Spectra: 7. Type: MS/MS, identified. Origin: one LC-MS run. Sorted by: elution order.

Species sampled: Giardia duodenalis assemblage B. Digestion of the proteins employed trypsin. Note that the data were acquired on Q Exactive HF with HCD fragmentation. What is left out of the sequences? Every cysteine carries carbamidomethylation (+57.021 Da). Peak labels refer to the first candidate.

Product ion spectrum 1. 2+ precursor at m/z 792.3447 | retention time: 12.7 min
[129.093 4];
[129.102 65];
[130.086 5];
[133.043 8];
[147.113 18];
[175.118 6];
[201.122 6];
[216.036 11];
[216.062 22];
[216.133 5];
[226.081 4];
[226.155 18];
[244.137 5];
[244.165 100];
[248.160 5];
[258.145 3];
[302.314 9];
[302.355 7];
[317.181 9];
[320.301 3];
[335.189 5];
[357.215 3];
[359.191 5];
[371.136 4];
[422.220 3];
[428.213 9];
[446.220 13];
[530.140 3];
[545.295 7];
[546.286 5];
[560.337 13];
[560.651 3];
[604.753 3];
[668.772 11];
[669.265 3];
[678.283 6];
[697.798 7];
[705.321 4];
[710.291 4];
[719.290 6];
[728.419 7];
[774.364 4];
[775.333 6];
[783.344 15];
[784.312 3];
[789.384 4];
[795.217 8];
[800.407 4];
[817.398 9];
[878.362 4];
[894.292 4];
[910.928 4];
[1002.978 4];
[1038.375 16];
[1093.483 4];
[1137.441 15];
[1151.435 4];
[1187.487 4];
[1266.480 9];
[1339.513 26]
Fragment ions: y1 +K at 147.113; y2 +P at 244.165; y3 +D at 359.191; y7 at 878.362; y8 +C at 1038.375; y9 +V at 1137.441; y10 +E at 1266.480; y11^2+ +K at 697.798; b3 +TSK at 317.181; b4 +E at 446.220; b5 +V at 545.295; b6 +C at 705.321; b11 at 1339.513; y1-H2O at 129.102; y1-NH3 at 130.086; y2-H2O at 226.155; b4-H2O at 428.213; int. SK at 216.133; int. KE at 258.145; immonium C(cam) at 133.043
Suggested sequence: TSKEVCTECEDPK picked at isotope +1
Confidence: confident, 99%
Modifications: only the fixed ones | Monoisotopic mass: 1581.6651 Da | Explained intensity: 59% | Backbone bonds with an ion: 8 of 12 | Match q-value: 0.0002

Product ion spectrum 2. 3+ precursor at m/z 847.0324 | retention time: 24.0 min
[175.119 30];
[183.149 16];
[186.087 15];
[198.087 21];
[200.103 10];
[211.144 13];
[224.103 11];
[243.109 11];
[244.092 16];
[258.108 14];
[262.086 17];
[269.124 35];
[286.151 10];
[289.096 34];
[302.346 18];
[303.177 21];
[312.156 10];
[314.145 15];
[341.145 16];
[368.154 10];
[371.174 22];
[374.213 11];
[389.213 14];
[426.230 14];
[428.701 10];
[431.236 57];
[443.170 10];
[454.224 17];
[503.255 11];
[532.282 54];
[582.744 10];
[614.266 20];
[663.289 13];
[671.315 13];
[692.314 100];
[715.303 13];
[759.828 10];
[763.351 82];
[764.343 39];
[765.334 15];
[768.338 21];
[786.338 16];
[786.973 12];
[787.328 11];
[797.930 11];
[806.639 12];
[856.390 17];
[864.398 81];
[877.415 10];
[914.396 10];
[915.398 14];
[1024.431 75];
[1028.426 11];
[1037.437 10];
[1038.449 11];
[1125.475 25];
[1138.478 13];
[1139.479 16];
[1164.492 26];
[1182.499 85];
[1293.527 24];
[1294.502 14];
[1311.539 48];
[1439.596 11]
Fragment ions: y1 +R at 175.119; y2 +Q at 303.177; y3 +A at 374.213; y4 +G at 431.236; y5 +T at 532.282; y6 +C at 692.314; y7 +A at 763.351; y8 +T at 864.398; y9 +C at 1024.431; y10 +T at 1125.475; y11 +G at 1182.499; y12 +E at 1311.539; y13 +Q at 1439.596; b3 +GDA at 244.092; b4 +P at 341.145; b5 +L at 454.224; b6 +C at 614.266; b7 +T at 715.303; b8 +A at 786.338; b10 +GA at 914.396; y2-NH3 at 286.151; y11-H2O at 1164.492; y11-H2O^2+ at 582.744; y12-H2O at 1293.527; y12-NH3 at 1294.502; y22-NH3^2+ at 1139.479; b8-H2O at 768.338; a5 at 426.230; int. PL-CO at 183.149; int. AN at 186.087; int. AQ at 200.103; int. PL at 211.144; int. GAN at 243.109; int. QE at 258.108; int. CT at 262.086; int. NAQ at 314.145; int. PLC at 371.174; b10 isotope at 915.398
Suggested sequence: GDAPLCTAGANAQEGTCTACTGAQR picked at isotope +1
Confidence: confident, 98%
Modifications: only the fixed ones | Monoisotopic mass: 2537.0693 Da | Explained intensity: 73% | Backbone bonds with an ion: 20 of 24 | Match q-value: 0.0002

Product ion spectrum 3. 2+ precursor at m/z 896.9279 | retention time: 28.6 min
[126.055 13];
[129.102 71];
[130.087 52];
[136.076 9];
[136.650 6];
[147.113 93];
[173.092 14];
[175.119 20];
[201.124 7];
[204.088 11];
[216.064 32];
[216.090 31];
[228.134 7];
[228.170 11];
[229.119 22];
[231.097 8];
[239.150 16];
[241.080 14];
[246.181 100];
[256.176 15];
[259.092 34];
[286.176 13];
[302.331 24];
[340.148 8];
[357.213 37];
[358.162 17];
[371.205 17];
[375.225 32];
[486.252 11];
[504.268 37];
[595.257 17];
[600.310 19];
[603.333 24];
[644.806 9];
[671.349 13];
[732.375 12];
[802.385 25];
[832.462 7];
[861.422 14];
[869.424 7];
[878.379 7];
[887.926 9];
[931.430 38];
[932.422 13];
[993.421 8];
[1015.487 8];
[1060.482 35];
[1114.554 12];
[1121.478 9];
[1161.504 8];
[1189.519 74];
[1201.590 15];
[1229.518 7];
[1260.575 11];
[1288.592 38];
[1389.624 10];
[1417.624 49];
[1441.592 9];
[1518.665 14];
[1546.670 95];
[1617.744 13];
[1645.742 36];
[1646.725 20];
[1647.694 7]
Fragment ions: y1 +K at 147.113; y2 +V at 246.181; y3 +E at 375.225; y4 +E at 504.268; y5 +V at 603.333; y6 +E at 732.375; y7 +E at 861.422; b2 +VR at 256.176; b3 +D at 371.205; b5 +TQ at 600.310; b6 +A at 671.349; b7 +M at 802.385; b8 +E at 931.430; b9 +E at 1060.482; b10 +E at 1189.519; b10^2+ at 595.257; b11 +V at 1288.592; b12 +E at 1417.624; b13 +E at 1546.670; b14 +V at 1645.742; y1-H2O at 129.102; y1-NH3 at 130.087; y2-H2O at 228.170; y3-H2O at 357.213; y4-H2O at 486.252; y13-H2O at 1518.665; b2-NH3 at 239.150; a12 at 1389.624; a14 at 1617.744; int. EV-CO at 201.124; int. EV at 229.119; int. EE-CO at 231.097; int. EE-H2O at 241.080; int. EE at 259.092; int. EEV-H2O at 340.148; int. EEV at 358.162
Suggested sequence: VRDTQAMEEEVEEVK picked at isotope +1
Confidence: confident, 99%
Modifications: none | Monoisotopic mass: 1790.8356 Da | Explained intensity: 76% | Backbone bonds with an ion: 12 of 14 | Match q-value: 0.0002

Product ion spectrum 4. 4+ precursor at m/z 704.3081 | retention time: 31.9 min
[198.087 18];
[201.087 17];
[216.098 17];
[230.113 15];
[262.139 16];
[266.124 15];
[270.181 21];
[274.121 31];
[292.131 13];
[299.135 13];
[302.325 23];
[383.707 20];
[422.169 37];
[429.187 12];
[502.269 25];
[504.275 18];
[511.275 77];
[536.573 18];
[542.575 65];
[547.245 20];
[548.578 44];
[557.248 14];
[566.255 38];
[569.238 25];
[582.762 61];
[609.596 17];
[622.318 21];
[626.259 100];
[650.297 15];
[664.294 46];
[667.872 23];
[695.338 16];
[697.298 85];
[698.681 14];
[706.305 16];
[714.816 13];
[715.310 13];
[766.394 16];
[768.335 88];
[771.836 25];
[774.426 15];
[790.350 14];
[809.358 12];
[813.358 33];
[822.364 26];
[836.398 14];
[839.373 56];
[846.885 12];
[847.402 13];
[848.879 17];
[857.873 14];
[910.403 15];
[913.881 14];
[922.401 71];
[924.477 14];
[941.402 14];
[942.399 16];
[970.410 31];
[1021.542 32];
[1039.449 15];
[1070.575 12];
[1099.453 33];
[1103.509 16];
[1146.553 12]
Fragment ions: y2 +DK at 262.139; y3 +C at 422.169; y4 +F at 569.238; y5 +G at 626.259; y6 +A at 697.298; y7 +A at 768.335; y8 +A at 839.373; y9 +M at 970.410; y10 +E at 1099.453; b2 +HQ at 266.124; b3 +Y at 429.187; b10^2+ at 547.245; b11^2+ +A at 582.762; b12^2+ +Y at 664.294; b13^2+ +T at 714.816; b14^2+ +N at 771.836; b15^2+ +T at 822.364; b15^3+ at 548.578; b16^2+ +A at 857.873; b20^3+ at 706.305; b15-H2O^2+ at 813.358; b16-H2O^2+ at 848.879; b17-NH3^2+ at 913.881; int. TN-H2O at 198.087; int. AE at 201.087; int. TN at 216.098; int. MAA at 274.121; int. QY at 292.131
Suggested sequence: HQYPHTASNGAYTNTAEMAAAGFCDK picked at isotope +1
Confidence: confident, 99%
Modifications: only the fixed ones | Monoisotopic mass: 2812.1970 Da | Explained intensity: 54% | Backbone bonds with an ion: 17 of 25 | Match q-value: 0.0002

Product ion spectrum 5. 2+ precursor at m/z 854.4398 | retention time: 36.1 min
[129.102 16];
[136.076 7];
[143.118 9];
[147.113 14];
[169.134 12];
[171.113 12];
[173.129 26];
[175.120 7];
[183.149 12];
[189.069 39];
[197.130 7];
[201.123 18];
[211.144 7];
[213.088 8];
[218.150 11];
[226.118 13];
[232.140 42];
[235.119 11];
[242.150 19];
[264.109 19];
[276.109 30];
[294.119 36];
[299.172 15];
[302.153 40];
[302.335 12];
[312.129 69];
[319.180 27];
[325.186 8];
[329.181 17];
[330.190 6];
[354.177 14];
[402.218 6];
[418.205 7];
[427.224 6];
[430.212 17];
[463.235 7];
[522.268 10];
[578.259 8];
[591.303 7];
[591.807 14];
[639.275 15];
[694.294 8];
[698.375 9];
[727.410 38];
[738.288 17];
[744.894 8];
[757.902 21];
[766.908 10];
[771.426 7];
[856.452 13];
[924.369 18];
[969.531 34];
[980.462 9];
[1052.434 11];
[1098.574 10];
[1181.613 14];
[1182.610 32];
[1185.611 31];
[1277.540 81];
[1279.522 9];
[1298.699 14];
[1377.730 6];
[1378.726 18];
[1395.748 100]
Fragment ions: y1 +R at 175.120; y2 +G at 232.140; y4 +AD at 418.205; y7 +PLV at 727.410; y8 +E at 856.452; y9 +L at 969.531; y10 +E at 1098.574; y11 +S at 1185.611; y12 +I at 1298.699; y13 +P at 1395.748; y13^2+ at 698.375; y14^2+ +H at 766.908; b3 +SSH at 312.129; b5 +PI at 522.268; b9 at 980.462; y13-H2O at 1377.730; y13-NH3 at 1378.726; y14-H2O^2+ at 757.902; b3-H2O at 294.119; int. VA-CO at 143.118; int. VA at 171.113; int. IS-CO at 173.129; int. PI-CO at 183.149; int. IS at 201.123; int. PI at 211.144; int. HP at 235.119
Suggested sequence: SSHPISELEPLVADGR picked at isotope +1
Confidence: confident, 99%
Modifications: none | Monoisotopic mass: 1705.8635 Da | Explained intensity: 48% | Backbone bonds with an ion: 11 of 15 | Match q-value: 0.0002

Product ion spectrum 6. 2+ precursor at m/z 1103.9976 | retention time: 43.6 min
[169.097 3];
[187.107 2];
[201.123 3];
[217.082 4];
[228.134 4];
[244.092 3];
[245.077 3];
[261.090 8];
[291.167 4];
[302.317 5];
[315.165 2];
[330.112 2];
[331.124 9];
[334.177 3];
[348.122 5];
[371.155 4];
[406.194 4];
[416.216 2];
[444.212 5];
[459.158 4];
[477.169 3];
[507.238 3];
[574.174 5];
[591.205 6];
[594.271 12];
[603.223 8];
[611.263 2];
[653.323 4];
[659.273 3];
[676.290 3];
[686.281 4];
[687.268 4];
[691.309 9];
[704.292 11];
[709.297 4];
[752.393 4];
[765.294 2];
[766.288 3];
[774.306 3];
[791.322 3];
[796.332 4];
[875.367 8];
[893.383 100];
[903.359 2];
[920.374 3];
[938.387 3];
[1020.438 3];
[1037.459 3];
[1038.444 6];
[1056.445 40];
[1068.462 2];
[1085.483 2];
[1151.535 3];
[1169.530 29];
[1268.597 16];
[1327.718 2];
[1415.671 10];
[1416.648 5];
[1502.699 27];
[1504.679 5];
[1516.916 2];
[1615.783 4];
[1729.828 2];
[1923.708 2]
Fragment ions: y3 +SGK at 291.167; y4 +D at 406.194; y5 +T at 507.238; y6 +S at 594.271; y7 +D at 709.297; y8 +S at 796.332; y9 +P at 893.383; y10 +Y at 1056.445; y11 +L at 1169.530; y12 +V at 1268.597; y13 +F at 1415.671; y14 +S at 1502.699; y15 +I at 1615.783; y16 +N at 1729.828; b2 +ME at 261.090; b3 +S at 348.122; b4 +E at 477.169; b5 +N at 591.205; b6 +I at 704.292; b7 +S at 791.322; b8 +F at 938.387; b9 +V at 1037.459; y2-NH3 at 187.107; y9-H2O at 875.367; y10-H2O at 1038.444; b3-H2O at 330.112; b4-H2O at 459.158; b5-NH3 at 574.174; b6-H2O at 686.281; b6-NH3 at 687.268; b8-H2O at 920.374; b9-NH3 at 1020.438; int. IS at 201.123; int. ES at 217.082; int. NI at 228.134; int. EN at 244.092; int. NIS at 315.165; int. SEN at 331.124; int. SFV at 334.177; int. SENI at 444.212; int. PSDSTD at 603.223
Suggested sequence: MESENISFVLYPSDSTDSGK picked at isotope +1
Confidence: confident, 99%
Modifications: none | Monoisotopic mass: 2204.9783 Da | Explained intensity: 84% | Backbone bonds with an ion: 16 of 19 | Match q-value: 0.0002 | From protein: Alpha-1,4 glucan phosphorylase (QR46_4370, A0A132NNJ3) | Position in protein: 328-347

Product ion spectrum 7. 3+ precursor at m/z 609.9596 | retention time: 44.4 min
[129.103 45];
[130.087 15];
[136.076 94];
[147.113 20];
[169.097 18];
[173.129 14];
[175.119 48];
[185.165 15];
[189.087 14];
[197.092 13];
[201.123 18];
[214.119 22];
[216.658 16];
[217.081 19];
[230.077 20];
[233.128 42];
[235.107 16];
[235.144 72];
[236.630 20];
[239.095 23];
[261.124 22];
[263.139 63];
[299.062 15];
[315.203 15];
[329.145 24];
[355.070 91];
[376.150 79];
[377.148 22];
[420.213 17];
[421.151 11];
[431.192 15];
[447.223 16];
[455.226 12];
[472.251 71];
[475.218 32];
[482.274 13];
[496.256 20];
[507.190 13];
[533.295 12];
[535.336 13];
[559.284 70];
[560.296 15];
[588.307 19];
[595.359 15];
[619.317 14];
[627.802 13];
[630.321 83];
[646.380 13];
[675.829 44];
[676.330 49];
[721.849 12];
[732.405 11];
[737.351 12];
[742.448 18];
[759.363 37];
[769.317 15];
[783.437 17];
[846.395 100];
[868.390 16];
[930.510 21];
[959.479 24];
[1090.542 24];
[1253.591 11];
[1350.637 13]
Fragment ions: y1 +K at 147.113; y4 +SGE at 420.213; y5 +L at 533.295; y6 +L at 646.380; y7 +H at 783.437; y8 +F at 930.510; y9 +C at 1090.542; y10 +Y at 1253.591; y11 +P at 1350.637; y11^2+ at 675.829; b2 +VN at 214.119; b3 +D at 329.145; y1-H2O at 129.103; y1-NH3 at 130.087; b2-NH3 at 197.092; int. NDF at 377.148; int. PYC at 421.151; immonium Y at 136.076; y11^2+ isotope at 676.330
Suggested sequence: VNDFPYCFHLLSGEK picked at isotope +2
Confidence: confident, 99%
Modifications: only the fixed ones | Monoisotopic mass: 1824.8505 Da | Explained intensity: 27% | Backbone bonds with an ion: 11 of 14 | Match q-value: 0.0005 | From protein: LSU ribosomal protein L10AE (QR46_4208, A0A132NP80) | Position in protein: 43-57
Further peaks fit a co-eluting peptide: VYMPYDVLSEASPAER (3+, m/z 609.63): y1 at 175.119; b2 at 263.139; y4 at 472.251; y5 at 559.284; y6 at 630.321; y7 at 759.363; y8 at 846.395; b7 at 868.390; y9 at 959.479